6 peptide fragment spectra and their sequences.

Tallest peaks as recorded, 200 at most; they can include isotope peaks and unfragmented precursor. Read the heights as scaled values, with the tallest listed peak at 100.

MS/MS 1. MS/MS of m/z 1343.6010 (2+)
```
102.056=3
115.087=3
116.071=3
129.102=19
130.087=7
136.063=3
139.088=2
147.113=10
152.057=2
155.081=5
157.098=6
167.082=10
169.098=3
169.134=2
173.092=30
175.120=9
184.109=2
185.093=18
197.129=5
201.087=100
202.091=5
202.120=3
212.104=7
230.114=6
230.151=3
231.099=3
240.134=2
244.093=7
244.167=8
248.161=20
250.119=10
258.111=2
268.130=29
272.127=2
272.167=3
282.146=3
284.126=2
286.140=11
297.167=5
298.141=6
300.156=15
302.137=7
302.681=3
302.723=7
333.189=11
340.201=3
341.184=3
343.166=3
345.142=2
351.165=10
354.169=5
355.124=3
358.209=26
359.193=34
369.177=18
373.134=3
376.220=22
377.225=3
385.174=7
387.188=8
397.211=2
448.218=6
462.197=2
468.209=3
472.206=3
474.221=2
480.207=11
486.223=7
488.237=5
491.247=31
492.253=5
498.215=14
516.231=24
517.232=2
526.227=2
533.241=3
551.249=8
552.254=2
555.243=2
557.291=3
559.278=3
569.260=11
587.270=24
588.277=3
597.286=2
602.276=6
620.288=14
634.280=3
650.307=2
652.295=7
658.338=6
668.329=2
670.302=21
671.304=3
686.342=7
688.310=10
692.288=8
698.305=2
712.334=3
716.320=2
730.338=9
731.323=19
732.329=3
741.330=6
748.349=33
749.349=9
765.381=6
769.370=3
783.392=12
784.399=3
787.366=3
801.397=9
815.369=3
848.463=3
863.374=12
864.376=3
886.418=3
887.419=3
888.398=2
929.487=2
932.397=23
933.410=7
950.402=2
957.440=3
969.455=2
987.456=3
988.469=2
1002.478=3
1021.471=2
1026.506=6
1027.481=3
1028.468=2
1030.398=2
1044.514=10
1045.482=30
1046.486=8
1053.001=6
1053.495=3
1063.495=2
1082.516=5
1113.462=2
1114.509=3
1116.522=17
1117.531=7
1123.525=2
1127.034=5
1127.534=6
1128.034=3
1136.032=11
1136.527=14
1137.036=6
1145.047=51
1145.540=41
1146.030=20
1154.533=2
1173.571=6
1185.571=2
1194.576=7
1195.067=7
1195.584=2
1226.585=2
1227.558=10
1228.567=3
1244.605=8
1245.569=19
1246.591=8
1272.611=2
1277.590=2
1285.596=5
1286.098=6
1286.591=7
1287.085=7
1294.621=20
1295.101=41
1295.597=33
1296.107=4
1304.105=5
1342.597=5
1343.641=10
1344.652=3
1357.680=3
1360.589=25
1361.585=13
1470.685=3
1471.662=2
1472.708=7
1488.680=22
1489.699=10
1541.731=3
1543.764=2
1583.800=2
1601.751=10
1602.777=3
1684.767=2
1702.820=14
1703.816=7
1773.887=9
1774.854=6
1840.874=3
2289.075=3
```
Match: AEVPSTTEATLKDEALS(+79.97)DQEDQTK
Probability: 0.95
Cleavages seen: 15 of 23
Residues whose order the peaks leave open: A1-E2, S5-T7, E8-A9, L11-E14, L16-S17
Fragment annotation:
m/z 147.113: y1
m/z 248.161: y2
m/z 376.220: y3
m/z 491.247: y4
m/z 620.288: y5
m/z 748.349: y6
m/z 863.374: y7
m/z 201.087: b2
m/z 300.156: b3
m/z 397.211: b4
m/z 686.342: b7
m/z 886.418: b9
m/z 987.456: b10
m/z 1472.708: b14
m/z 1543.764: b15
m/z 129.102: y1-H2O
m/z 130.087: y1-NH3
m/z 230.151: y2-H2O
m/z 358.209: y3-H2O
m/z 359.193: y3-NH3
m/z 474.221: y4-NH3
m/z 602.276: y5-H2O
m/z 730.338: y6-H2O
m/z 731.323: y6-NH3
m/z 932.397: y8-H3PO4
m/z 1045.482: y9-H3PO4
m/z 1116.522: y10-H3PO4
m/z 1245.569: y11-H3PO4
m/z 1360.589: y12-H3PO4
m/z 1488.680: y13-H3PO4
m/z 1702.820: y15-H3PO4
m/z 1002.478: y18-H3PO4^2
m/z 1053.001: y19-H3PO4^2
m/z 2289.075: y21-H3PO4
m/z 1145.047: y21-H3PO4^2
m/z 1194.576: y22-H3PO4^2
m/z 282.146: b3-H2O
m/z 668.329: b7-H2O
m/z 969.455: b10-H2O
m/z 1840.874: b18-H3PO4
m/z 173.092: a2
m/z 658.338: a7
m/z 1294.621: parent-H3PO4^2
m/z 157.098: int. PS-CO
m/z 167.082: int. PS-H2O
m/z 169.134: int. VP-CO
m/z 185.093: int. PS
m/z 197.129: int. VP
m/z 202.120: int. QT-CO
m/z 212.104: int. QT-H2O
m/z 230.114: int. QT
m/z 231.099: int. TE
m/z 244.093: int. DQ
m/z 258.111: int. QE
m/z 268.130: int. PST-H2O
m/z 284.126: int. TEA-H2O
m/z 286.140: int. PST
m/z 302.137: int. TEA
m/z 345.142: int. DQT
m/z 355.124: int. DQE-H2O
m/z 373.134: int. DQE
m/z 387.188: int. PSTT
m/z 516.231: int. PSTTE
m/z 587.270: int. PSTTEA
m/z 102.056: imm E
m/z 202.091: b2 M+1
m/z 377.225: y3 M+1
m/z 492.253: y4 M+1
m/z 517.232: int. PSTTE M+1
m/z 588.277: int. PSTTEA M+1
m/z 732.329: y6-NH3 M+1
m/z 749.349: y6 M+1
m/z 864.376: y7 M+1
m/z 887.419: b9 M+1
m/z 1046.486: y9-H3PO4 M+1
m/z 1053.495: y19-H3PO4^2 M+1
m/z 1117.531: y10-H3PO4 M+1
m/z 1145.540: y21-H3PO4^2 M+1
m/z 1361.585: y12-H3PO4 M+1
m/z 1703.816: y15-H3PO4 M+1

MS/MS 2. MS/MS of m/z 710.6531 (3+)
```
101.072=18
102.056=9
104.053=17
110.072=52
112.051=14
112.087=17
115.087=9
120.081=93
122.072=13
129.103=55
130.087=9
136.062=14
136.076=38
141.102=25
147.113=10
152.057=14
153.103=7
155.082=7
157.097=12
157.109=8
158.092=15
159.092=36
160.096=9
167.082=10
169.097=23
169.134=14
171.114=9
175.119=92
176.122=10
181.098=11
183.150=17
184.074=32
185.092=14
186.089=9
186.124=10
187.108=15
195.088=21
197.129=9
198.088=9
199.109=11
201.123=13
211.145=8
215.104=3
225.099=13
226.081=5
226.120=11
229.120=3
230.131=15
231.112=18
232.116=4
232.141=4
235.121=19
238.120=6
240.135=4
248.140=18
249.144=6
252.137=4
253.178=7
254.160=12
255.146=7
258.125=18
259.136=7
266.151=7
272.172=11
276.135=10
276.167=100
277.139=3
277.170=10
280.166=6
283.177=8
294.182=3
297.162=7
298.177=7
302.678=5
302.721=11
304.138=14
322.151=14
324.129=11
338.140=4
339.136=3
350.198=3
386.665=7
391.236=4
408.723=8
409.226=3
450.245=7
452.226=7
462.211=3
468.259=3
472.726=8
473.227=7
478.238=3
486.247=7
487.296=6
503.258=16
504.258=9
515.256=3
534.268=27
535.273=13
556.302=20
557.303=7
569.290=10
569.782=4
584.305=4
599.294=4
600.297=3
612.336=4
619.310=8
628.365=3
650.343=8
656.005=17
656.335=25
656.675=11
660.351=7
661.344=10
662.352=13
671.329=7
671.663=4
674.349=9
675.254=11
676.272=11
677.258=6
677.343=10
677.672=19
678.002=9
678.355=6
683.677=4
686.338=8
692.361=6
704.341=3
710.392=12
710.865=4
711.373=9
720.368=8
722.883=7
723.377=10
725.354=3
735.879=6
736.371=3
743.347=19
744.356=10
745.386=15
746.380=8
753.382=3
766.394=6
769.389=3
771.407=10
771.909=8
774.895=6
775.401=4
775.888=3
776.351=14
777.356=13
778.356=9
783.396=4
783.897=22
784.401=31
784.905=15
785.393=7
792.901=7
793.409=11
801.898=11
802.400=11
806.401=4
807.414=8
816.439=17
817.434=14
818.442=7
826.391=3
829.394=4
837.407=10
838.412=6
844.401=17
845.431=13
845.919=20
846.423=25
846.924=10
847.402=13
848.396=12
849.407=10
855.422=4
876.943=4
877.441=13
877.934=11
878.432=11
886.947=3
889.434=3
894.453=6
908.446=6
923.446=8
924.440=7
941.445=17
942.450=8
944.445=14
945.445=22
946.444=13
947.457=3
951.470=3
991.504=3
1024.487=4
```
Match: SPHPSLFQNT(+79.97)PTGSFYNR
Probability: 0.85
Cleavages seen: 10 of 17
Residues whose order the peaks leave open: S1-P2, P4-F7, N9-T10, G13-S14, Y16-N17
Fragment annotation:
m/z 175.119: y1
m/z 452.226: y3
m/z 599.294: y4
m/z 743.347: y6
m/z 844.401: y7
m/z 941.445: y8
m/z 185.092: b2
m/z 322.151: b3
m/z 766.394: b7
m/z 894.453: b8
m/z 157.109: y1-H2O
m/z 158.092: y1-NH3
m/z 826.391: y7-H2O
m/z 923.446: y8-H2O
m/z 1024.487: y9-H3PO4
m/z 167.082: b2-H2O
m/z 304.138: b3-H2O
m/z 157.097: a2
m/z 280.166: int. PSL-H2O
m/z 298.177: int. PSL
m/z 503.258: int. LFQN
m/z 101.072: imm Q
m/z 110.072: imm H
m/z 112.087: imm R-NH3
m/z 120.081: imm F
m/z 136.076: imm Y
m/z 176.122: y1 M+1
m/z 504.258: int. LFQN M+1
m/z 744.356: y6 M+1
m/z 942.450: y8 M+1

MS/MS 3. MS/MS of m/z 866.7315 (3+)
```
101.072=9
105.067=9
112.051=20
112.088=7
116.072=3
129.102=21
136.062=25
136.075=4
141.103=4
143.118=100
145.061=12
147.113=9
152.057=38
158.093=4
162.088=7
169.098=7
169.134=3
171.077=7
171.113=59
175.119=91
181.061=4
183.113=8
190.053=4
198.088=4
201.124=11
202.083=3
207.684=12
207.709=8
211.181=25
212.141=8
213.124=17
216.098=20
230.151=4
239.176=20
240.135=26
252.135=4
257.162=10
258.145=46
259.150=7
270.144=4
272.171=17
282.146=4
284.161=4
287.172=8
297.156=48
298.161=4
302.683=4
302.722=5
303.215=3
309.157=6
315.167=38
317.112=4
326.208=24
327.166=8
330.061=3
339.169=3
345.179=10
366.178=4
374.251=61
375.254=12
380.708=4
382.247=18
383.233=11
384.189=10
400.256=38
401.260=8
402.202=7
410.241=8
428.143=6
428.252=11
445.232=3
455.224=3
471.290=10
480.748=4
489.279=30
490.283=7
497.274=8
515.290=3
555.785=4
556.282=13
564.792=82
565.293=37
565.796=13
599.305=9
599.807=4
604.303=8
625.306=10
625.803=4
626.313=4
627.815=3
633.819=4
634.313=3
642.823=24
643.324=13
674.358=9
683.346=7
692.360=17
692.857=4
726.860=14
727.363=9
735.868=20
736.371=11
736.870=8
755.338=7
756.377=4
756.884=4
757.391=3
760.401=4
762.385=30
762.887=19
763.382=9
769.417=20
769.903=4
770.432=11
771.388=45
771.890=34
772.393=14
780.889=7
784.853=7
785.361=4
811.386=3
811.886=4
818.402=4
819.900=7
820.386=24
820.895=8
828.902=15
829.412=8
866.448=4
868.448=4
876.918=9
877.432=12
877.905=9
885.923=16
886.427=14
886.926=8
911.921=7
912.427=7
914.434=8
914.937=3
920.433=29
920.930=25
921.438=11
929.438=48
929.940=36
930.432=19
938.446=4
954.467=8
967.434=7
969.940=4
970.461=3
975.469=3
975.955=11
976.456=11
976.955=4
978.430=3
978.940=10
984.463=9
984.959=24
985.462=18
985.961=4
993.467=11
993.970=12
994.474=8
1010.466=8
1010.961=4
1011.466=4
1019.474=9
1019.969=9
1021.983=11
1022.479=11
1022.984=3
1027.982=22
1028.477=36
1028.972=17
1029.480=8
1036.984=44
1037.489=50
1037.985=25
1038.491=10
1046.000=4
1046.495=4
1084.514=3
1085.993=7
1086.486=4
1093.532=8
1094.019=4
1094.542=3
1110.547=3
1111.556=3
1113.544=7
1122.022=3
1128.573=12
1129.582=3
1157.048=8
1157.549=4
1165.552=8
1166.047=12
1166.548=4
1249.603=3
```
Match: GLSGLSQSNDASVSS(+79.97)PAAERDDAKR
Probability: 0.95
Alternative assignments: GLSGLSQSNDASVS(+79.97)SPAAERDDAKR - 0.05
Cleavages seen: 17 of 24
Residues whose order the peaks leave open: G1-L2, S8-D10, S12-S15, P16-A17
Fragment annotation for the leading candidate:
m/z 175.119: y1
m/z 303.215: y2
m/z 374.251: y3
m/z 489.279: y4
m/z 604.303: y5
m/z 760.401: y6
m/z 380.708: y6^2
m/z 445.232: y7^2
m/z 480.748: y8^2
m/z 1128.573: y10
m/z 564.792: y10^2
m/z 784.853: y14^2
m/z 820.386: y15^2
m/z 978.430: y18^2
m/z 171.113: b2
m/z 258.145: b3
m/z 315.167: b4
m/z 428.252: b5
m/z 515.290: b6
m/z 158.093: y1-NH3
m/z 555.785: y10-H2O^2
m/z 556.282: y10-NH3^2
m/z 599.305: y11-H3PO4^2
m/z 642.823: y12-H3PO4^2
m/z 692.360: y13-H3PO4^2
m/z 735.868: y14-H3PO4^2
m/z 771.388: y15-H3PO4^2
m/z 828.902: y16-H3PO4^2
m/z 885.923: y17-H3PO4^2
m/z 929.438: y18-H3PO4^2
m/z 993.467: y19-H3PO4^2
m/z 1036.984: y20-H3PO4^2
m/z 1093.532: y21-H3PO4^2
m/z 1165.552: y23-H3PO4^2
m/z 240.135: b3-H2O
m/z 297.156: b4-H2O
m/z 410.241: b5-H2O
m/z 497.274: b6-H2O
m/z 143.118: a2
m/z 230.151: a3
m/z 287.172: a4
m/z 400.256: a5
m/z 141.103: int. PA-CO
m/z 145.061: int. SG
m/z 169.098: int. PA
m/z 183.113: int. LS-H2O
m/z 198.088: int. SQ-H2O
m/z 201.124: int. LS
m/z 202.083: int. SN
m/z 216.098: int. SQ
m/z 317.112: int. SND
m/z 345.179: int. SGLS
m/z 101.072: imm Q
m/z 112.088: imm R-NH3
m/z 259.150: b3 M+1
m/z 298.161: b4-H2O M+1
m/z 375.254: y3 M+1
m/z 401.260: a5 M+1
m/z 490.283: y4 M+1
m/z 565.293: y10^2 M+1
m/z 565.796: y10^2 M+2
m/z 599.807: y11-H3PO4^2 M+1
m/z 643.324: y12-H3PO4^2 M+1
m/z 692.857: y13-H3PO4^2 M+1
m/z 736.371: y14-H3PO4^2 M+1
m/z 736.870: y14-H3PO4^2 M+2
m/z 771.890: y15-H3PO4^2 M+1
m/z 772.393: y15-H3PO4^2 M+2
m/z 785.361: y14^2 M+1
m/z 820.895: y15^2 M+1
m/z 886.427: y17-H3PO4^2 M+1
m/z 886.926: y17-H3PO4^2 M+2
m/z 929.940: y18-H3PO4^2 M+1
m/z 993.970: y19-H3PO4^2 M+1
m/z 994.474: y19-H3PO4^2 M+2
m/z 1037.489: y20-H3PO4^2 M+1
m/z 1037.985: y20-H3PO4^2 M+2
m/z 1038.491: y20-H3PO4^2 M+3
m/z 1129.582: y10 M+1
m/z 1166.047: y23-H3PO4^2 M+1
m/z 1166.548: y23-H3PO4^2 M+2

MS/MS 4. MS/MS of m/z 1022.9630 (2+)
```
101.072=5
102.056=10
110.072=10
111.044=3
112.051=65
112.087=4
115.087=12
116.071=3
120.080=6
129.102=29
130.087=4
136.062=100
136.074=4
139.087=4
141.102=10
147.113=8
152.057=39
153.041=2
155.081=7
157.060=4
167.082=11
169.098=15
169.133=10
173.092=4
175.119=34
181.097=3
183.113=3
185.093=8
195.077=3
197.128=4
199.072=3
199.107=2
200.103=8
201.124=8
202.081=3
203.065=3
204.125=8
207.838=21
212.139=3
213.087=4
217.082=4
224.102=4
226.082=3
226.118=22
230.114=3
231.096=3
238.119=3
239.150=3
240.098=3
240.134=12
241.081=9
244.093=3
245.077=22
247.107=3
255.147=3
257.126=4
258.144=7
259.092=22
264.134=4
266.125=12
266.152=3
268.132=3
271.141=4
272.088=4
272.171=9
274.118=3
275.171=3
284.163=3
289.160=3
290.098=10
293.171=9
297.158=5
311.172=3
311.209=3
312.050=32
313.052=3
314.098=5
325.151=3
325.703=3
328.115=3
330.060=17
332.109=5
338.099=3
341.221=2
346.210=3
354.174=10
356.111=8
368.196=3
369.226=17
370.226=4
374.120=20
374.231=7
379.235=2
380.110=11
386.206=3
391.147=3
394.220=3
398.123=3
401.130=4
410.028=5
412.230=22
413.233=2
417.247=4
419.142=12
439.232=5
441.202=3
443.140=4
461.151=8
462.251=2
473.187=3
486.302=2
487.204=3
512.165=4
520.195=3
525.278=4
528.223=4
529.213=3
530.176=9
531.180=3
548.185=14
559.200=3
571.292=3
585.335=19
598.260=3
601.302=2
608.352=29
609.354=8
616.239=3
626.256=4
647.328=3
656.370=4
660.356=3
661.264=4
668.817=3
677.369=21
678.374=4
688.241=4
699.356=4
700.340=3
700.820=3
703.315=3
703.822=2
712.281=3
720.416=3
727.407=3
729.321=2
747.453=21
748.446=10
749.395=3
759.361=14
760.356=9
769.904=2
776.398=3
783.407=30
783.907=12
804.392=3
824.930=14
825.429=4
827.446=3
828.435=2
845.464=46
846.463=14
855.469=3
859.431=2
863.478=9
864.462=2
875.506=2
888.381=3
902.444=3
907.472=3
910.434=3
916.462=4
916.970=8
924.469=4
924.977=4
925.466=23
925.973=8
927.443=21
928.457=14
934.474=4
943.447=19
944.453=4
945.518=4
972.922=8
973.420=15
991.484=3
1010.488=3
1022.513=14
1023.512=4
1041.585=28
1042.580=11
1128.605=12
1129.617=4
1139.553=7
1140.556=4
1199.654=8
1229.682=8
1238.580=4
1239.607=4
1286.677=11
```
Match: SSDEELSASPVPAS(+79.97)PVHQK
Probability: 0.99
Cleavages seen: 10 of 18
Residues whose order the peaks leave open: S1-D3, S7-S9, P10-V11, P12-S14, P15-V16
Fragment annotation:
m/z 147.113: y1
m/z 275.171: y2
m/z 412.230: y3
m/z 608.352: y5
m/z 943.447: y8
m/z 1139.553: y10
m/z 290.098: b3
m/z 419.142: b4
m/z 548.185: b5
m/z 661.264: b6
m/z 129.102: y1-H2O
m/z 130.087: y1-NH3
m/z 258.144: y2-NH3
m/z 394.220: y3-H2O
m/z 677.369: y6-H3PO4
m/z 845.464: y8-H3PO4
m/z 1041.585: y10-H3PO4
m/z 1128.605: y11-H3PO4
m/z 1199.654: y12-H3PO4
m/z 1286.677: y13-H3PO4
m/z 157.060: b2-H2O
m/z 272.088: b3-H2O
m/z 401.130: b4-H2O
m/z 530.176: b5-H2O
m/z 391.147: a4
m/z 266.152: int. SPV-H2O
m/z 284.163: int. SPV
m/z 314.098: int. SDE-H2O
m/z 332.109: int. SDE
m/z 356.111: int. DEE-H2O
m/z 374.120: int. DEE
m/z 461.151: int. SDEE
m/z 487.204: int. DEEL
m/z 101.072: imm Q
m/z 102.056: imm E
m/z 110.072: imm H
m/z 413.233: y3 M+1
m/z 531.180: b5-H2O M+1
m/z 609.354: y5 M+1
m/z 678.374: y6-H3PO4 M+1
m/z 846.463: y8-H3PO4 M+1
m/z 944.453: y8 M+1
m/z 1042.580: y10-H3PO4 M+1
m/z 1129.617: y11-H3PO4 M+1
m/z 1140.556: y10 M+1

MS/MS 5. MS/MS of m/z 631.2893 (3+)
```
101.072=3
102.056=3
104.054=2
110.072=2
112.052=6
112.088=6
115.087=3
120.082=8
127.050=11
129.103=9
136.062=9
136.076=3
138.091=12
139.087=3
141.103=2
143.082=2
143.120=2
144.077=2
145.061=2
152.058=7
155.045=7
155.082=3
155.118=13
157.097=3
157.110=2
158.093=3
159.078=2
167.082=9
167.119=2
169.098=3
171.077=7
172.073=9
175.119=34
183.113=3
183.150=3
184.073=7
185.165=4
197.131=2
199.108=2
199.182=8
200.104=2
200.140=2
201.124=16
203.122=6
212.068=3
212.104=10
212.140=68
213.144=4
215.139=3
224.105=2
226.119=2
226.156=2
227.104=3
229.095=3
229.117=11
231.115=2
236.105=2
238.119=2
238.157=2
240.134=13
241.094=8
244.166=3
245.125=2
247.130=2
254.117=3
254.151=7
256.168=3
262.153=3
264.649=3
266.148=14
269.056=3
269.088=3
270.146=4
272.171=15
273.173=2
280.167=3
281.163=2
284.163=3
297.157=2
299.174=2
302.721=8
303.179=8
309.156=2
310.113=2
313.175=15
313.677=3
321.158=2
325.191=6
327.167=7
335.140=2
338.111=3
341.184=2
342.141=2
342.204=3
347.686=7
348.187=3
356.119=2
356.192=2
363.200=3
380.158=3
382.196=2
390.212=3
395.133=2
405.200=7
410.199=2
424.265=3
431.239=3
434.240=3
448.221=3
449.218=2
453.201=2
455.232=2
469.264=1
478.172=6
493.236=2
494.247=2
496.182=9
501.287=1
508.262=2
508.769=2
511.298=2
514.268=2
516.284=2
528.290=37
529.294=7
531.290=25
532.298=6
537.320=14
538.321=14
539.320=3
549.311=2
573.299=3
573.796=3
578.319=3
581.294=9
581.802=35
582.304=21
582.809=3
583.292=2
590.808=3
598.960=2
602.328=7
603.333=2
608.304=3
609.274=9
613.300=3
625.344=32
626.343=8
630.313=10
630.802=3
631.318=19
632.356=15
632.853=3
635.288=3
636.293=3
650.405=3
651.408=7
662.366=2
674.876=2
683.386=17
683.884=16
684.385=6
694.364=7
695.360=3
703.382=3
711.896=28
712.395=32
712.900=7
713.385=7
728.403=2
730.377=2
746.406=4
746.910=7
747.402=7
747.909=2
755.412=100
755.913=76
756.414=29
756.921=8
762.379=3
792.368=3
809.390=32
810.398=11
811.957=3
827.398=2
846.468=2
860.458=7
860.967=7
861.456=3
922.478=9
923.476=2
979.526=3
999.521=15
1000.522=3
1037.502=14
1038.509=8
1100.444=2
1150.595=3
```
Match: GNGGSGTLIDIDS(+79.97)PPQQR
Probability: 0.99
Cleavages seen: 7 of 17
Residues whose order the peaks leave open: G1-N2, G4-S13
Fragment annotation:
m/z 175.119: y1
m/z 303.179: y2
m/z 431.239: y3
m/z 528.290: y4
m/z 264.649: y4^2
m/z 625.344: y5
m/z 313.175: y5^2
m/z 172.073: b2
m/z 229.095: b3
m/z 157.110: y1-H2O
m/z 158.093: y1-NH3
m/z 694.364: y6-H3PO4
m/z 347.686: y6-H3PO4^2
m/z 809.390: y7-H3PO4
m/z 405.200: y7-H3PO4^2
m/z 922.478: y8-H3PO4
m/z 1037.502: y9-H3PO4
m/z 1150.595: y10-H3PO4
m/z 155.045: b2-NH3
m/z 212.068: b3-NH3
m/z 269.088: b4-NH3
m/z 356.119: b5-NH3
m/z 144.077: a2
m/z 342.204: int. LID
m/z 101.072: imm Q
m/z 112.088: imm R-NH3
m/z 313.677: y5^2 M+1
m/z 348.187: y6-H3PO4^2 M+1
m/z 529.294: y4 M+1
m/z 626.343: y5 M+1
m/z 810.398: y7-H3PO4 M+1
m/z 923.476: y8-H3PO4 M+1
m/z 1038.509: y9-H3PO4 M+1

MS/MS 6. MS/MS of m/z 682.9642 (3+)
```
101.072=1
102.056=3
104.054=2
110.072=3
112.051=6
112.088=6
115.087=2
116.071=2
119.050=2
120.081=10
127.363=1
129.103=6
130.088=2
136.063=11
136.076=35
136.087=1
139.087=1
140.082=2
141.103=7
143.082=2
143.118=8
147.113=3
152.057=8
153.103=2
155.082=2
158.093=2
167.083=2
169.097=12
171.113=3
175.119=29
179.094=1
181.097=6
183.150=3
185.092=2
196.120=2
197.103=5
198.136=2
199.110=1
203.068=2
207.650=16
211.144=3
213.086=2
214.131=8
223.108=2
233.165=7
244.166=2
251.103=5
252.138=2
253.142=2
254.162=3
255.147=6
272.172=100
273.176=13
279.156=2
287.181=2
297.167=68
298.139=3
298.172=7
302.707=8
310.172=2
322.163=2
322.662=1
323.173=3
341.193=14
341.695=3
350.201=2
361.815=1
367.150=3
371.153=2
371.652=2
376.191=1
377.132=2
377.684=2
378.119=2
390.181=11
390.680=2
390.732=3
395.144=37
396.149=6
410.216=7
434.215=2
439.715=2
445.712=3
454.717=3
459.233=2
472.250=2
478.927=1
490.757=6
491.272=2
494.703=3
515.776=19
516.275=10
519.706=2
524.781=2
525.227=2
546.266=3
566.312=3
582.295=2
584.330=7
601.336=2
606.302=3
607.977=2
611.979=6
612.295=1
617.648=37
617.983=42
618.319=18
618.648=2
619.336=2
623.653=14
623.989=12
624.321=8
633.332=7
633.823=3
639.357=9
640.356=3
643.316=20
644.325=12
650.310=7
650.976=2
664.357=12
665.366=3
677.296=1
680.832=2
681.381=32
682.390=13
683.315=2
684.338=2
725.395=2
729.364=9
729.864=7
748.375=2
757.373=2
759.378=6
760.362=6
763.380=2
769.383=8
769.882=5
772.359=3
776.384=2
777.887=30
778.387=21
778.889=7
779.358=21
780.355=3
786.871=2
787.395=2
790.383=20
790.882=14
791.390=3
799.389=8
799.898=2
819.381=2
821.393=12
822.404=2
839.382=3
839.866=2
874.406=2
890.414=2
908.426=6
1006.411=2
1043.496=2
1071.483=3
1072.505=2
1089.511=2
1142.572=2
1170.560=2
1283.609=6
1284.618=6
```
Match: GRT(+79.97)PPGASDSYVPSRS(+79.97)PR
Probability: 0.95
Cleavages seen: 7 of 17
Residues whose order the peaks leave open: G1-R2, P4-Y11, P13-S14, R15-S16
Fragment annotation:
m/z 175.119: y1
m/z 272.172: y2
m/z 298.139: y4^2
m/z 779.358: y6
m/z 390.181: y6^2
m/z 439.715: y7^2
m/z 214.131: b2
m/z 395.144: b3
m/z 158.093: y1-NH3
m/z 254.162: y2-H2O
m/z 255.147: y2-NH3
m/z 341.193: y3-H3PO4
m/z 584.330: y5-H3PO4
m/z 390.732: y7-H3PO4^2
m/z 515.776: y9-H3PO4^2
m/z 680.832: y13-H3PO4^2
m/z 729.364: y14-H3PO4^2
m/z 777.887: y15-H3PO4^2
m/z 196.120: b2-H2O
m/z 197.103: b2-NH3
m/z 297.167: b3-H3PO4
m/z 377.132: b3-H2O
m/z 378.119: b3-NH3
m/z 491.272: b5-H3PO4
m/z 619.336: b7-H3PO4
m/z 310.172: b7-H3PO4^2
m/z 821.393: b9-H3PO4
m/z 908.426: b10-H3PO4
m/z 454.717: b10-H3PO4^2
m/z 494.703: b10-H2O^2
m/z 1071.483: b11-H3PO4
m/z 1170.560: b12-H3PO4
m/z 367.150: a3
m/z 650.310: parent-H3PO4^3
m/z 677.296: parent-NH3^3
m/z 155.082: int. PG
m/z 167.083: int. PS-H2O
m/z 185.092: int. PS
m/z 203.068: int. SD
m/z 223.108: int. SY-CO
m/z 251.103: int. SY
m/z 323.173: int. PPGA
m/z 525.227: int. PPGASD
m/z 112.088: imm R-NH3
m/z 136.076: imm Y
m/z 273.176: y2 M+1
m/z 298.172: b3-H3PO4 M+1
m/z 390.680: y6^2 M+1
m/z 396.149: b3 M+1
m/z 516.275: y9-H3PO4^2 M+1
m/z 729.864: y14-H3PO4^2 M+1
m/z 778.387: y15-H3PO4^2 M+1
m/z 778.889: y15-H3PO4^2 M+2
m/z 780.355: y6 M+1

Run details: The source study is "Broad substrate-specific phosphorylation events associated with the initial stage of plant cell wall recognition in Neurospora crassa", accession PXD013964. The sample was prepared from Neurospora crassa. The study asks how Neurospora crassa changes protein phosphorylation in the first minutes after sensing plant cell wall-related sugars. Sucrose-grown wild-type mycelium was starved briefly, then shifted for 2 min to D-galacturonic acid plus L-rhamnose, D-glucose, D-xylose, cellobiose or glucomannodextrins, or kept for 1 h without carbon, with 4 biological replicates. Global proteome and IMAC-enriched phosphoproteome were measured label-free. Cleavage enzyme: trypsin. Note that the instrument was Q Exactive.